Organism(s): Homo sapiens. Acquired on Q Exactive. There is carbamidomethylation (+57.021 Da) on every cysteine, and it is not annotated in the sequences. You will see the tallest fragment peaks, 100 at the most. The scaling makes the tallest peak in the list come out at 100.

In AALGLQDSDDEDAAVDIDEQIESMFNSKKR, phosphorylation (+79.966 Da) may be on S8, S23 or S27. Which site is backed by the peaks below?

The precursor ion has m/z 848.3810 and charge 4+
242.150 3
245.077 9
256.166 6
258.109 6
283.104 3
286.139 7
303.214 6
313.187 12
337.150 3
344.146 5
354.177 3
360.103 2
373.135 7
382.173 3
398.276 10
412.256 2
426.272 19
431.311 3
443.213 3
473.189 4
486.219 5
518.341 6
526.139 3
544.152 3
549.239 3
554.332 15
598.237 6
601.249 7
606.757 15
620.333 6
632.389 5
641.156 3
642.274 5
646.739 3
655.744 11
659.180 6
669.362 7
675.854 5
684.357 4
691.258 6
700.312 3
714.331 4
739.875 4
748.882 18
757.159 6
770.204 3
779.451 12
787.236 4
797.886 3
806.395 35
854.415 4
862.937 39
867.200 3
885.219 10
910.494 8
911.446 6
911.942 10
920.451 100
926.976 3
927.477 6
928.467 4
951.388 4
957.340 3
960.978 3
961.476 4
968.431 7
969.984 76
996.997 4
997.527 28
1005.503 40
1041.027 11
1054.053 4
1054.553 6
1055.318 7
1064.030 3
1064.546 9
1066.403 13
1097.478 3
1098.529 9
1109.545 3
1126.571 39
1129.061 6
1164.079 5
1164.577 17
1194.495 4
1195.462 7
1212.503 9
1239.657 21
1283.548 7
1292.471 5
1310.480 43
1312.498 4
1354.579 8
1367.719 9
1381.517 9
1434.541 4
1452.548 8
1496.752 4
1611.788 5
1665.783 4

The modified site is S8, giving AALGLQDS(+79.97)DDEDAAVDIDEQIESMFNSKKR. Ion evidence (y15^2 at 920.451, y16^2 at 969.984 and b12 at 1310.480) fits S8, not S23. Placement on S8 fits y15^2 at 920.451, y16^2 at 969.984 and b12 at 1310.480; placement on S27 does not.

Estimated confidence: 99%
Assigned peaks:
303.214: y2
431.311: y3
518.341: y4
632.389: y5
779.451: y6
910.494: y7
997.527: y8
1126.571: y9
1239.657: y10
620.333: y10^2
1367.719: y11
684.357: y11^2
1496.752: y12
748.882: y12^2
1611.788: y13
806.395: y13^2
862.937: y14^2
920.451: y15^2
969.984: y16^2
1005.503: y17^2
1041.027: y18^2
1098.529: y19^2
256.166: b3
313.187: b4
426.272: b5
554.332: b6
669.362: b7
951.388: b9
1066.403: b10
1195.462: b11
1310.480: b12
1381.517: b13
1452.548: b14
1109.545: y9-17
675.854: y11-17^2
739.875: y12-18^2
797.886: y13-17^2
854.415: y14-17^2
911.446: y15-18^2
911.942: y15-17^2
960.978: y16-18^2
961.476: y16-17^2
996.997: y17-17^2
968.431: b10-98
1097.478: b11-98
1212.503: b12-98
1292.471: b12-18
1283.548: b13-98
1354.579: b14-98
1434.541: b14-18
398.276: a5
242.150: LQ internal
245.077: DE internal
258.109: EQ internal
286.139: AVD internal
344.146: DID internal
360.103: DDE internal
373.135: DEQ internal
412.256: LGLQ internal
443.213: VDID internal
473.189: DIDE internal
486.219: IDEQ internal